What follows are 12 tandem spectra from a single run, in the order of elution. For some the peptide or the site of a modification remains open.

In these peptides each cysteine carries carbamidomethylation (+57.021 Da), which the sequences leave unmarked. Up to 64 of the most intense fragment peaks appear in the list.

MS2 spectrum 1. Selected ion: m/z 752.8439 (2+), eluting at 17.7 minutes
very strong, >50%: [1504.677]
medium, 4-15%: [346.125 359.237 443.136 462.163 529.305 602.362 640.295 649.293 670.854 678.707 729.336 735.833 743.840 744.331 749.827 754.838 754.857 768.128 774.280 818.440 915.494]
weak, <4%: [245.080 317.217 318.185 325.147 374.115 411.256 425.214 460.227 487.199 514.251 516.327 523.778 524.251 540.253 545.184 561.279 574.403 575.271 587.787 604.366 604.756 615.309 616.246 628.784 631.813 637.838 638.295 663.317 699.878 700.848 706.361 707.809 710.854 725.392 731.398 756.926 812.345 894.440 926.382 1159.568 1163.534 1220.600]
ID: ETDDEPSEKDALR
Confidence: 0.99
Other candidates: none in contention
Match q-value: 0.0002
Fragment assignments: 346.13 is b3, 359.24 is y3, 443.14 is b4-H2O, 514.25 is y9-NH3^2, 602.36 is y5, 628.78 is y11-H2O^2, 731.40 is y6, 743.84 is p-H2O^2, 744.33 is p-NH3^2, 774.28 is b7, 818.44 is y7, 915.49 is y8, 1159.57 is y10, 1504.68 is p

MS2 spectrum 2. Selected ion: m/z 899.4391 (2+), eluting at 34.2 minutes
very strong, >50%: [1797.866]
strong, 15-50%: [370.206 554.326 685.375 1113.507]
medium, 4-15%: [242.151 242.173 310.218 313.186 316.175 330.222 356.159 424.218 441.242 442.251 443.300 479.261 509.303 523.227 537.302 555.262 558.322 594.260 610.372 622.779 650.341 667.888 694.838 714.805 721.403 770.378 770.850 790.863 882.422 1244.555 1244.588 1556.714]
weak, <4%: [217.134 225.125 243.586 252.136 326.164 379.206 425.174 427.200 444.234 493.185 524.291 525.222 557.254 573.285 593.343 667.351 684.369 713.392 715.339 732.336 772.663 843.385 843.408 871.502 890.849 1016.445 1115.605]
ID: LQQALMPAVDHATCSR
Confidence: 0.99
Other candidates: none in contention
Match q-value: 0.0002
Fragment assignments: 225.13 is b2-NH3, 242.15 is b2, 313.19 is internal QAL, 370.21 is b3, 424.22 is b4-NH3, 425.17 is internal DHAT, 441.24 is b4, 523.23 is y4, 537.30 is b5-NH3, 554.33 is b5, 557.25 is y10^2, 594.26 is y5, 622.78 is y11^2, 667.35 is b6-H2O, 685.38 is b6, 1016.45 is y9, 1113.51 is y10, 1244.56 is y11, 1556.71 is y14, 1797.87 is p

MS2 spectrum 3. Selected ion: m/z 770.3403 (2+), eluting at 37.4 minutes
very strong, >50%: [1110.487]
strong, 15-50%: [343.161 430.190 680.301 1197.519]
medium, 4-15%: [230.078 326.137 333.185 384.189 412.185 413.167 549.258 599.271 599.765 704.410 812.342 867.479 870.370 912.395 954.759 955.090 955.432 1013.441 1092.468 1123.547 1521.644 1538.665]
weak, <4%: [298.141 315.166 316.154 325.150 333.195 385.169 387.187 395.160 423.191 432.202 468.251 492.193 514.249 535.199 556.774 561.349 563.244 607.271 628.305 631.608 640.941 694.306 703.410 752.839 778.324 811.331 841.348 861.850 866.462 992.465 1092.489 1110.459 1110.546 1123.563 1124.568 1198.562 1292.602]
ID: NDLSPTTMMSEGTR
Confidence: 0.99
Other candidates: none in contention
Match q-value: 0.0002
Fragment assignments: 230.08 is b2, 315.17 is a3, 325.15 is b3-H2O, 326.14 is b3-NH3, 333.19 is y3, 343.16 is b3, 387.19 is internal SPTT, 412.19 is b4-H2O, 413.17 is b4-NH3, 430.19 is b4, 549.26 is y5, 599.27 is y11^2, 628.31 is b6, 680.30 is y6, 811.33 is y7, 912.40 is y8, 1013.44 is y9, 1092.49 is y10-H2O, 1110.49 is y10, 1197.52 is y11, 1292.60 is y12-H2O

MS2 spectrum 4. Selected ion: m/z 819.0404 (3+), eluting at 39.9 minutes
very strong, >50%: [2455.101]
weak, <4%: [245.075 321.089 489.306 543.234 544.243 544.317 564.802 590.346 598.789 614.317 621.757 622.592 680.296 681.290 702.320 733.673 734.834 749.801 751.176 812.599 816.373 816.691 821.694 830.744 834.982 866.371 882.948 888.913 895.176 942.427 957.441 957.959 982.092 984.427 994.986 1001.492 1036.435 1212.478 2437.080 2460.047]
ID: (pyro)-QFHFHWGSSDDKGSEHTIAGTK
Confidence: 0.90
Other candidates: none in contention
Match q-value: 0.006
Fragment assignments: 489.31 is y5, 543.23 is b4, 564.80 is y11^2, 590.35 is y6, 680.30 is b5, 866.37 is b6, 1212.48 is b10, 2455.10 is p

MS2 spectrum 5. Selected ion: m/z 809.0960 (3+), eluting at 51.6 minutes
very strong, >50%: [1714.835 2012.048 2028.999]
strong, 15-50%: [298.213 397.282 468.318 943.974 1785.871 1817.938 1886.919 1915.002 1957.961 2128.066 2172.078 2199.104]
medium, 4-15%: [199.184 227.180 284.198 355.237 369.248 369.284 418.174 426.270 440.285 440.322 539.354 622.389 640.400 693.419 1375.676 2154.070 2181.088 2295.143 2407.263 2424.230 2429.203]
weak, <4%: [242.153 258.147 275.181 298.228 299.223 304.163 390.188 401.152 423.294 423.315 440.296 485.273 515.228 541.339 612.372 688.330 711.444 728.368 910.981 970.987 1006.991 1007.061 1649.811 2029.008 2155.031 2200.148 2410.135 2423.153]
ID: LLAVAATAPLEAPNREEVFEER
Confidence: 0.90
Other candidates: none in contention
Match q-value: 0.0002
Fragment assignments: 199.18 is a2, 284.20 is internal LAV, 298.21 is b3, 304.16 is y2, 355.24 is internal LAVA, 369.28 is a4, 397.28 is b4, 440.32 is a5, 468.32 is b5, 539.35 is b6, 622.39 is b7-H2O, 640.40 is b7, 688.33 is y11^2, 693.42 is b8-H2O, 711.44 is b8, 943.97 is y16^2, 1375.68 is y11, 1714.84 is y14, 1785.87 is y15, 1886.92 is y16, 1957.96 is y17, 2029.00 is y18, 2128.07 is y19, 2181.09 is y20-H2O, 2199.10 is y20, 2295.14 is y21-NH3

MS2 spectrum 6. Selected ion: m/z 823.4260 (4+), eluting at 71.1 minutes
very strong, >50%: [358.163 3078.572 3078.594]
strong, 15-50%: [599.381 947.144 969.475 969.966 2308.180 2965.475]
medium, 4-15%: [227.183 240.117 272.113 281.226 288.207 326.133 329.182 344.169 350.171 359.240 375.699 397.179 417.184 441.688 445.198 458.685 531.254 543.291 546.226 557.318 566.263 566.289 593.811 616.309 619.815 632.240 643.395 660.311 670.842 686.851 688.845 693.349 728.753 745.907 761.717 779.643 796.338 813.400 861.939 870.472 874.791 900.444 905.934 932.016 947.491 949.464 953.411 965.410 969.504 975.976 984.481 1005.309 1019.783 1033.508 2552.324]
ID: VILEDVAMLQIKPDQFTYTSDHFPTILR
Confidence: 0.90
Other candidates: none in contention
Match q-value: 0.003
Fragment assignments: 288.21 is y2, 358.16 is internal LED, 417.18 is internal DVAM, 543.29 is y9^2, 593.81 is y10^2, 599.38 is y5, 874.79 is y22^3, 969.48 is y16^2, 1033.51 is y17^2, 2965.48 is y25, 3078.57 is y26

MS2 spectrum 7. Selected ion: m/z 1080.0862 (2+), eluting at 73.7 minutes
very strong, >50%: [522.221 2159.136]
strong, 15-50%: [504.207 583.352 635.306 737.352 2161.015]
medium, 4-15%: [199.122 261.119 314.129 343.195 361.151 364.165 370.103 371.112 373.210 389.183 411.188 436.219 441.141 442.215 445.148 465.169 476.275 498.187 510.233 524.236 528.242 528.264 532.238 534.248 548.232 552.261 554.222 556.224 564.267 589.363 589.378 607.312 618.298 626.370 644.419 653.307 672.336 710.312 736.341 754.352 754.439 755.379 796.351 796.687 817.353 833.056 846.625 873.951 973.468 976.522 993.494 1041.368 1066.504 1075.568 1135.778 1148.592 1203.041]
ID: EPPTDITPTFLTTGVLSTLR
Confidence: 0.60
Other candidates: none in contention
Fragment assignments: 476.28 is y4, 522.22 is b5-H2O, 589.36 is y5, 635.31 is b6-H2O, 653.31 is b6, 736.34 is b7-H2O, 754.35 is b7

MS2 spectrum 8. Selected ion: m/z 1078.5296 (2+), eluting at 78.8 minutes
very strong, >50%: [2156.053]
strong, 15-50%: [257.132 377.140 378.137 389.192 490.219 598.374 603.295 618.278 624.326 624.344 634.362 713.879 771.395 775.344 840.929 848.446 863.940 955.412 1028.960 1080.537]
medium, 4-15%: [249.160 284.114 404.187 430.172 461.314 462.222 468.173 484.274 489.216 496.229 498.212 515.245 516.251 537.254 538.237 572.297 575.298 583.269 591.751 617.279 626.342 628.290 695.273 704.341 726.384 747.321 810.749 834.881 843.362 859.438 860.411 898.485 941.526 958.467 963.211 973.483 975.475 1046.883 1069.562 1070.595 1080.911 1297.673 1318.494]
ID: MGMGIIEQLDPISFSNYLK
Confidence: 0.90
Other candidates: none in contention
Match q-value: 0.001
Fragment assignments: 462.22 is a5, 490.22 is b5, 603.30 is b6, 624.34 is y5, 771.40 is y6, 843.36 is b8-NH3, 860.41 is b8, 973.48 is b9

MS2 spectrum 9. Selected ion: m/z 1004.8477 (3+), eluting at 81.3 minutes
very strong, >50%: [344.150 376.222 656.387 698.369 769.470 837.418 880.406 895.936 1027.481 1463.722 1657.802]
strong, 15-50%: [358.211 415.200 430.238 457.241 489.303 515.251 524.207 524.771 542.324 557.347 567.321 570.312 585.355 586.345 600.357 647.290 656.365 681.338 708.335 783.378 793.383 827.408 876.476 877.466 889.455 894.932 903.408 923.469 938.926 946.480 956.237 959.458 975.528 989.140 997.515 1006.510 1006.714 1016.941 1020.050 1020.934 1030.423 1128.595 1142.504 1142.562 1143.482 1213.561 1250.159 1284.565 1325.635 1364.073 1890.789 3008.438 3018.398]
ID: LLGLGMALLENVDPNPENFVCAGVIQTK
Confidence: 0.90
Other candidates: none in contention
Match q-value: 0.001
Fragment assignments: 358.21 is y3-H2O, 376.22 is y3, 489.30 is y4, 656.39 is b7, 769.47 is b8, 837.42 is y15^2, 876.48 is y8, 894.93 is y16^2, 975.53 is y9

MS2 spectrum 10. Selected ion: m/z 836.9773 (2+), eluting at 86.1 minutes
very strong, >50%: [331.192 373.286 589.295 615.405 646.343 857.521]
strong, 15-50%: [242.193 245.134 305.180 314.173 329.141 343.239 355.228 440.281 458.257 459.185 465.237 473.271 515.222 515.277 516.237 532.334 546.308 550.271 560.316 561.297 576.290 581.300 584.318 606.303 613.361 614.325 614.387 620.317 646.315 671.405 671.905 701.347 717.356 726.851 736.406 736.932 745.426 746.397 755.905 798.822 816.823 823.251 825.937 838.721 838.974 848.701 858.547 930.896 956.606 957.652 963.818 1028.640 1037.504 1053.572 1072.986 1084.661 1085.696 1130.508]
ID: AIEQFGAVIEELLLK
Confidence: 0.99
Other candidates: none in contention
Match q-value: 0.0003
Fragment assignments: 314.17 is b3, 373.29 is y3, 589.30 is b5, 615.41 is y5, 646.32 is b6, 671.41 is y12-H2O^2, 717.36 is b7, 736.41 is y13-NH3^2, 857.52 is y7, 956.61 is y8, 1084.66 is y10

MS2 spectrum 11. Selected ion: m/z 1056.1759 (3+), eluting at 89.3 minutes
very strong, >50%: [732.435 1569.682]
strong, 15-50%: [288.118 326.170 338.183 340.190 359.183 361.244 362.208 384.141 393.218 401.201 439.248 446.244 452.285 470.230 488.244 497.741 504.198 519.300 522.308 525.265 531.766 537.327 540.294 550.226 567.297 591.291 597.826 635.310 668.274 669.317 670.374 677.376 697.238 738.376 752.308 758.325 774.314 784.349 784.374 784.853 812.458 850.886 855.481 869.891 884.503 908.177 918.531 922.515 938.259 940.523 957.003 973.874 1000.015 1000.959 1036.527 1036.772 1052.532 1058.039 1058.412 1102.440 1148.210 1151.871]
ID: YVVCFDPLDGSSNIDCLASIGTIFAIYR
Confidence: 0.60
Other candidates: none in contention
Fragment assignments: 338.18 is y2, 362.21 is b3, 522.31 is y4, 597.83 is y11-NH3^2, 669.32 is b5, 784.35 is b6, 922.52 is y8-H2O, 940.52 is y8

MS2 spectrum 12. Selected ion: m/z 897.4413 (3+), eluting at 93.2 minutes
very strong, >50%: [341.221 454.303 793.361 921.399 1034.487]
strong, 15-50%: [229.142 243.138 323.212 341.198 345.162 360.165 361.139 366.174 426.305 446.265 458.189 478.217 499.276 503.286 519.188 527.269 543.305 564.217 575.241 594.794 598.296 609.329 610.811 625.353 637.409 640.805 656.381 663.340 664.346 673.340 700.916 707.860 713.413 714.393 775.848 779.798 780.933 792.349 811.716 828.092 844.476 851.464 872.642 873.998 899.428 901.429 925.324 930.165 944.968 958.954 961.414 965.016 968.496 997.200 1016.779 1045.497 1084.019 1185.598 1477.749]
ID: NILIMAGEEASTIAEIIEECGGLEK
Confidence: 0.90
Other candidates: none in contention
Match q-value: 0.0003
Fragment assignments: 243.14 is y5-H2O^2, 323.21 is b3-H2O, 341.22 is b3, 446.27 is y4, 454.30 is b4, 503.29 is y5, 656.38 is b6, 713.41 is b7, 792.35 is y7, 921.40 is y8, 1034.49 is y9

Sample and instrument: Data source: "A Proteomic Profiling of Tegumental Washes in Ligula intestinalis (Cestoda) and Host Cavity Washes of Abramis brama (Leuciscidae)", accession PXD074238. The study characterises the host–parasite interface between Ligula intestinalis plerocercoids and their fish host, the common bream. Proteomes of tegumental washes from the parasite surface and of body cavity washes from infected and uninfected bream were compared, with each sample run in duplicate. Washes in PBS with protease inhibitors; SDS lysis, TCEP reduction, chloroacetamide alkylation, S-Trap trypsin digestion; nano-LC on Aurora C18 column, 70-min gradient; timsTOF Pro positive-mode DDA-PASEF. Sample conditions: extract: PBS wash with protease inhibitors. Enzyme used for proteolysis: trypsin. Instrument used: timsTOF Pro.